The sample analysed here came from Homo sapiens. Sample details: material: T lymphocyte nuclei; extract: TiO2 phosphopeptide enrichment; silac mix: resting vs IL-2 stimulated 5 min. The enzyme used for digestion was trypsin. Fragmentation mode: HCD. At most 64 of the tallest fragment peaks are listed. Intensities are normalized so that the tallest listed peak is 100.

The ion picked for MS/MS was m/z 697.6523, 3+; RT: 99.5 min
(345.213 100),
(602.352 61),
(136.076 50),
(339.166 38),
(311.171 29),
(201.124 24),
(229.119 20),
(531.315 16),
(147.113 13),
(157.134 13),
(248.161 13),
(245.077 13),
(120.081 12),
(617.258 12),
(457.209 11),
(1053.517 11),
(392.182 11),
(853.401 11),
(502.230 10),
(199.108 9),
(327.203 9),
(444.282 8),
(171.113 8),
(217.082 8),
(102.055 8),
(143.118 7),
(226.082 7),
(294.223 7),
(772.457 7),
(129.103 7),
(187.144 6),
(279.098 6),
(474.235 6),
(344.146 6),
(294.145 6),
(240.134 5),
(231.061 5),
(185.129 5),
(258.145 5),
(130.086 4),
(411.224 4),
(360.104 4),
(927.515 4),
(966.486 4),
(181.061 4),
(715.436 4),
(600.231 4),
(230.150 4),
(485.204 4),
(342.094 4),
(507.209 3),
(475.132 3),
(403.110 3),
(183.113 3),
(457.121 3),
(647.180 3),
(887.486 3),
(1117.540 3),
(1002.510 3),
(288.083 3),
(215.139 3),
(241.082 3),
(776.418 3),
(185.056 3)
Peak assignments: 102.055: immonium E | 129.103: y1-H2O | 130.086: y1-NH3 | 136.076: immonium Y | 143.118: int GI-CO | 147.113: y1 | 157.134: int IA-CO | 171.113: int GI | 185.129: int IA | 199.108: int PT | 201.124: int DL-CO | 217.082: int DE-CO | 226.082: b2 | 229.119: int DL | 230.150: y2-H2O | 231.061: int DD | 240.134: int ASV-H2O | 245.077: int DE | 248.161: y2 | 258.145: int ASV | 279.098: int YD | 288.083: int DDG | 311.171: a3 | 327.203: y3-H2O | 339.166: b3 | 342.094: int DED-H2O | 344.146: int DLD | 345.213: y3 | 360.104: int DED | 392.182: int LYD | 403.110: int DDDG | 444.282: y4 | 474.235: a4 | 475.132: int DEDD | 485.204: b4-NH3 | 502.230: b4 | 507.209: int YDLD | 531.315: y5 | 600.231: b5-NH3 | 602.352: y6 | 617.258: b5 | 715.436: y7 | 772.457: y8 | 887.486: y9 | 1002.510: y10 | 1117.540: y11
Best candidate: [Gln->pyro-Glu]-QNLYDLDEDDDGIASVPTK 99%
Precursor mass error: +1.1 ppm | Intensity explained: 85% | Cleavages seen: 15 of 18 | Protein match: Polymerase delta-interacting protein 3 (POLDIP3, Q9BY77) | Species: Homo sapiens